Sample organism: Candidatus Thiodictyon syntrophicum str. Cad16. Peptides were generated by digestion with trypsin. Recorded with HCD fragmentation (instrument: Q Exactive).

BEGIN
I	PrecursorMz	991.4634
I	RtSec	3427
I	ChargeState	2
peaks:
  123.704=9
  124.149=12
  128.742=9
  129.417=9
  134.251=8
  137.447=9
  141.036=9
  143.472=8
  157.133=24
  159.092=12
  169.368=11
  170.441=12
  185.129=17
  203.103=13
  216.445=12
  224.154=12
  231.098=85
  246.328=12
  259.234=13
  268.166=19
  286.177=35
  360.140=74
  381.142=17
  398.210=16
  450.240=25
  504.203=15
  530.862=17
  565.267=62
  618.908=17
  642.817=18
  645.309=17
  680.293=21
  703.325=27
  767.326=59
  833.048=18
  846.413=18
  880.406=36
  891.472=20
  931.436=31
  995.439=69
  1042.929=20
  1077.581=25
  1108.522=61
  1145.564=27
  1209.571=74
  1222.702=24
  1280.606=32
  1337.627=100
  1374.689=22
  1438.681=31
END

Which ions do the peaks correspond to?
y4 at 450.240 | y5 +D at 565.267 | y6 +D at 680.293 | y7 +S at 767.326 | y8 +I at 880.406 | y9 +D at 995.439 | y10 +I at 1108.522 | y11 +T at 1209.571 | y12 +A at 1280.606 | y13 +G at 1337.627 | y14 +T at 1438.681 | b2 +AI at 185.129 | b3 +T at 286.177 | b6 +EET at 645.309 | y7-CH4SO at 703.325 | y9-CH4SO at 931.436 | y11-CH4SO at 1145.564 | b3-H2O at 268.166 | a2 at 157.133 | internal-TE-CO at 203.103 | internal-TE at 231.098 | internal-TEE at 360.140

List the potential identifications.
AITEETGATIDISDDGM[Oxidation]VK (firm)